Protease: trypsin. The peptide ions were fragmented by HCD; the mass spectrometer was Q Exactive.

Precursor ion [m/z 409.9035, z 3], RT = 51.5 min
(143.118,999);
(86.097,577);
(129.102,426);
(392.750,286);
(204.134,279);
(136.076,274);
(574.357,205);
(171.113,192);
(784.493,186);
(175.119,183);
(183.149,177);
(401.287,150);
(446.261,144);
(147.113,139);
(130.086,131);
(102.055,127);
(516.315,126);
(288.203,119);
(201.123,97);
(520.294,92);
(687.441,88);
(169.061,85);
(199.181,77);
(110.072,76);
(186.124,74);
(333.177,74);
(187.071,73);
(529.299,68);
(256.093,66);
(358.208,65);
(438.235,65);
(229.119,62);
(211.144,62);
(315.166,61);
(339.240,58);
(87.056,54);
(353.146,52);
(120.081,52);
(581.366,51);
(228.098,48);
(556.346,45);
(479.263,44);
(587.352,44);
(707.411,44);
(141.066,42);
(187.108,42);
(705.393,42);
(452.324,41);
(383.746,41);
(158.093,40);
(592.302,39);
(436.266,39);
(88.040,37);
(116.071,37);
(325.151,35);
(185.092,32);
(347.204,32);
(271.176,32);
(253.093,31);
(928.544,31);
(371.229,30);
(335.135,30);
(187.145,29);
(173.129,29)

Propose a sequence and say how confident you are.
AVEGSPIKLEGK
Confidence: high

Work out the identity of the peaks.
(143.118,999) [a2];
(86.097,577) [Imm-L/I];
(129.102,426) [y1-H2O];
(392.750,286) [y7^2];
(204.134,279) [y2];
(136.076,274) [unassigned];
(574.357,205) [y5];
(171.113,192) [b2];
(784.493,186) [y7];
(175.119,183) [unassigned];
(183.149,177) [internal-PI-CO];
(401.287,150) [unassigned];
(446.261,144) [y4];
(147.113,139) [y1];
(130.086,131) [y1-NH3];
(102.055,127) [Imm-E];
(516.315,126) [unassigned];
(288.203,119) [unassigned];
(201.123,97) [internal-VE-CO];
(520.294,92) [y10-H2O^2];
(687.441,88) [y6];
(169.061,85) [internal-EG-H2O];
(199.181,77) [unassigned];
(110.072,76) [unassigned];
(186.124,74) [y2-H2O];
(333.177,74) [y3];
(187.071,73) [internal-EG];
(529.299,68) [y10^2];
(256.093,66) [unassigned];
(358.208,65) [unassigned];
(438.235,65) [unassigned];
(229.119,62) [internal-VE];
(211.144,62) [internal-PI];
(315.166,61) [y3-H2O];
(339.240,58) [internal-PIK];
(87.056,54) [unassigned];
(353.146,52) [unassigned];
(120.081,52) [unassigned];
(581.366,51) [internal-PIKLE];
(228.098,48) [unassigned];
(556.346,45) [y5-H2O];
(479.263,44) [unassigned];
(587.352,44) [unassigned];
(707.411,44) [unassigned];
(141.066,42) [unassigned];
(187.108,42) [y2-NH3];
(705.393,42) [unassigned];
(452.324,41) [internal-PIKL];
(383.746,41) [y7-H2O^2];
(158.093,40) [unassigned];
(592.302,39) [unassigned];
(436.266,39) [y8^2];
(88.040,37) [unassigned];
(116.071,37) [unassigned];
(325.151,35) [unassigned];
(185.092,32) [internal-SP];
(347.204,32) [unassigned];
(271.176,32) [unassigned];
(253.093,31) [unassigned];
(928.544,31) [y9];
(371.229,30) [internal-KLE];
(335.135,30) [unassigned];
(187.145,29) [unassigned];
(173.129,29) [unassigned]

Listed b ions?
b2.

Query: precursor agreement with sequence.
m/z calculated: 409.9030. Resulting error: +1.3 ppm.